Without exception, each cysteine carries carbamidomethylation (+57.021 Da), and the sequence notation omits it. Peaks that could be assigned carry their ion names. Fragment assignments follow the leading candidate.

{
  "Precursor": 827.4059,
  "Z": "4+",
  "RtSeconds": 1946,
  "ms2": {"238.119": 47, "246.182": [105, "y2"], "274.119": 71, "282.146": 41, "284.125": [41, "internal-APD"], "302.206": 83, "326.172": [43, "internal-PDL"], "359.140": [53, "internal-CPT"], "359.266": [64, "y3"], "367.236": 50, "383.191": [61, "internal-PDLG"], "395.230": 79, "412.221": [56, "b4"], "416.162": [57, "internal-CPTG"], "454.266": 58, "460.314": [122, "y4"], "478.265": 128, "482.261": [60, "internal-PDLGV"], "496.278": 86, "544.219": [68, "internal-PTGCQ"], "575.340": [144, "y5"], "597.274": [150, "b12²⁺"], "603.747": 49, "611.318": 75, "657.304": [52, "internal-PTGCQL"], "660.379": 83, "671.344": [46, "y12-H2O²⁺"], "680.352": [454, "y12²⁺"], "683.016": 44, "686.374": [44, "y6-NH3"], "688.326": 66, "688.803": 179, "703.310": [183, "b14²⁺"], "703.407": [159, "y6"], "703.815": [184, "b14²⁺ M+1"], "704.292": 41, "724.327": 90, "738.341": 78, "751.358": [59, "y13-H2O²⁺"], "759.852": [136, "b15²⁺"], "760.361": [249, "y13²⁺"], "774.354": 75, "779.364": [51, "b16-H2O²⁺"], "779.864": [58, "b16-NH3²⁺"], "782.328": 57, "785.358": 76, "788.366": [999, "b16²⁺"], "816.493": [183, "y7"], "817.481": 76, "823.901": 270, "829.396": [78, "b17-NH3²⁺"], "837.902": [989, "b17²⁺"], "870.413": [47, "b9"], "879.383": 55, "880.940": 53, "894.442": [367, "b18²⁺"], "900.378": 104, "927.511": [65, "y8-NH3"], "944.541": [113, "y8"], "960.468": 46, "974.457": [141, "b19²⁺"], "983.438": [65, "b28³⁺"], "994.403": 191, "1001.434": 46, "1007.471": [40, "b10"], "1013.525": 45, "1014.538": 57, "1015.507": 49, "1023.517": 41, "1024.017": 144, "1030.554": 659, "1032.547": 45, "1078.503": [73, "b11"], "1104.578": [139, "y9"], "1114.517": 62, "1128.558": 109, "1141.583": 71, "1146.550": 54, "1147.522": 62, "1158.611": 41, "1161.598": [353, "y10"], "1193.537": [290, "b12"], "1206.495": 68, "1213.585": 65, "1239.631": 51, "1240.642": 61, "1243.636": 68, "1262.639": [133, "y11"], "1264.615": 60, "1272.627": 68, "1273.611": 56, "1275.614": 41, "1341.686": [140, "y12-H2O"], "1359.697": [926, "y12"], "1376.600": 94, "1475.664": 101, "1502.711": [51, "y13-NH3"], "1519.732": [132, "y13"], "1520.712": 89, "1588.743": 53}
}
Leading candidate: KAPDAGGCLHADPDLGVLCPTGCQLQDTLVK
How sure: high
Calculated mass: 3305.5843 Da; Error: +3.1 ppm; Intensity explained: 63%; Bond coverage: 21 of 30; Source protein: Fibrinogen beta chain (FGB, A0A8M1FDK5)

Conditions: Sample origin: Ursus arctos arctos. Experimental condition: material: blood plasma (EDTA); extract: 50K MWCO filter permeate. Digestion enzyme: trypsin. MS2 spectra: HCD, acquired on Q Exactive HF.